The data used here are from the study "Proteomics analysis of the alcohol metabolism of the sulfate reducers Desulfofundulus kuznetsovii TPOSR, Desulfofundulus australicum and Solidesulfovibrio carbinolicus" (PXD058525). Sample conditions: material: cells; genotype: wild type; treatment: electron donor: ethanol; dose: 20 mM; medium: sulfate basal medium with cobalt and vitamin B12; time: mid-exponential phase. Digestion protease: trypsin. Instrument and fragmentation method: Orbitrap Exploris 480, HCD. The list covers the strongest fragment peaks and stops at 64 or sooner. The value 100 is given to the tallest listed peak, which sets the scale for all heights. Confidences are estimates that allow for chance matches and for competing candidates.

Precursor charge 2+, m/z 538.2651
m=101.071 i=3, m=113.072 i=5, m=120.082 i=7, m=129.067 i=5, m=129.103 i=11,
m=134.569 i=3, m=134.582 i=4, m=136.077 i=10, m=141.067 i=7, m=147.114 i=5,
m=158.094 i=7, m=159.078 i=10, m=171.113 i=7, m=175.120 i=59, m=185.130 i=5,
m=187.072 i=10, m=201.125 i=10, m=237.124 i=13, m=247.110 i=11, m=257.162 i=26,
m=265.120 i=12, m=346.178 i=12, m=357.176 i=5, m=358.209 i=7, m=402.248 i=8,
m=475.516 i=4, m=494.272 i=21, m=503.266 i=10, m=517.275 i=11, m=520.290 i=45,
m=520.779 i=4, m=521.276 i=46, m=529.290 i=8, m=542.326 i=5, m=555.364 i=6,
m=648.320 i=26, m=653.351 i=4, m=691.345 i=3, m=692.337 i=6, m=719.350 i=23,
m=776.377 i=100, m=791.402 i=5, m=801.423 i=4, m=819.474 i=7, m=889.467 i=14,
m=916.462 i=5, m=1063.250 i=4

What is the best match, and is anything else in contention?
ADIGAMDNLR (prob. 0.99)

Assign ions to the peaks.
776.377 = y7+, 175.120 = y1+, 648.320 = y5+, 719.350 = y6+, 889.467 = y8+, 517.275 = y4+, 187.072 = b2+, 159.078 = a2+, 402.248 = y3+, 171.113 = int(IG), 158.094 = y1-NH3+, 129.067 = int(GA), 357.176 = b4+, 101.071 = int(GA-CO)

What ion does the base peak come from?
The m/z 776.377 peak is y7+, meaning the last 7 residues (GAMDNLR), charge 1+.

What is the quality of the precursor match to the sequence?
The computed m/z is 538.2637; the error is therefore +2.7 ppm.

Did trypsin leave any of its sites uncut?
There are none.

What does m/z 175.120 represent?
m/z 175.120 represents y1+, namely the last residue (R), charge 1+.